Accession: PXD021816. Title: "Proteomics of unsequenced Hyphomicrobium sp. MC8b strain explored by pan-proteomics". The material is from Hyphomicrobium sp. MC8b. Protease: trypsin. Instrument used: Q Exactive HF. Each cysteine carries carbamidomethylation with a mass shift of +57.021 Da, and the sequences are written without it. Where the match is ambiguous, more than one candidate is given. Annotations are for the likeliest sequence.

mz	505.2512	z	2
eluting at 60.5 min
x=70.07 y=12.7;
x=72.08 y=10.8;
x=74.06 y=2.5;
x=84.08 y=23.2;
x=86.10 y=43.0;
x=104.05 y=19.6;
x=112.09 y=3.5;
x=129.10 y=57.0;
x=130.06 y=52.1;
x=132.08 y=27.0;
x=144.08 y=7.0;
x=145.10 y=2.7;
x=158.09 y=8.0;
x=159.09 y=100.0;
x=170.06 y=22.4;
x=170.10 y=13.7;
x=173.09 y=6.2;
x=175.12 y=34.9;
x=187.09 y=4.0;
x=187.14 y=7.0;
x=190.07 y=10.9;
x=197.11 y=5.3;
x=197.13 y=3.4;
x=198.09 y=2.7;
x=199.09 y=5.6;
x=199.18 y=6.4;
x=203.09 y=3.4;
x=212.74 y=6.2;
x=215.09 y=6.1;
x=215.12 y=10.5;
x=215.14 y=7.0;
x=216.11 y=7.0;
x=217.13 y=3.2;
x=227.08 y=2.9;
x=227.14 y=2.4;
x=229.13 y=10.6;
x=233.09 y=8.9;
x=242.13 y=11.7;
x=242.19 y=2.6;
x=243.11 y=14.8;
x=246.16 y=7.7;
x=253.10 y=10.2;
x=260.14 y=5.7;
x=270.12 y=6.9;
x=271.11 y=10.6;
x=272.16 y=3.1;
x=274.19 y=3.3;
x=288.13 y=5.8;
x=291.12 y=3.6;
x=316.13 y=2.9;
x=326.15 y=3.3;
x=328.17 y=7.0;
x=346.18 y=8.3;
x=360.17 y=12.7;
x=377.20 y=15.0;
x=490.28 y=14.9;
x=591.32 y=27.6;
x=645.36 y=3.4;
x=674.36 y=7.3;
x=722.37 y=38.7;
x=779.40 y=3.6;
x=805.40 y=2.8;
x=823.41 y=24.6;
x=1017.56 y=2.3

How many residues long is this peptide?
It has 8 residues.

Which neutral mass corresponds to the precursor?
1008.488 Da, obtained as 2 × (m/z − 1.00728).

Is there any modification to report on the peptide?
No, none.

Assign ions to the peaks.
y1 +R at 175.12; y2 +A at 246.16; y3 +M at 377.20; y4 +I at 490.28; y5 +T at 591.32; y6 +M at 722.37; y7 +T at 823.41; b2 +WT at 288.13; y1-NH3 at 158.09; y2-NH3 at 229.13; y3-NH3 at 360.17; y7-H2O at 805.40; b2-H2O at 270.12; a2 at 260.14; internal TI-CO at 187.14; internal TI-H2O at 197.13; internal MA at 203.09; internal TM-H2O at 215.09; internal TI at 215.14; internal TM at 233.09; internal MTI-H2O at 328.17; internal MTI at 346.18; immonium T at 74.06; immonium L/I at 86.10; immonium M at 104.05; immonium R-NH3 at 112.09; immonium W at 159.09

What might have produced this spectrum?
WTMTIMAR
Confidence in the match: 99%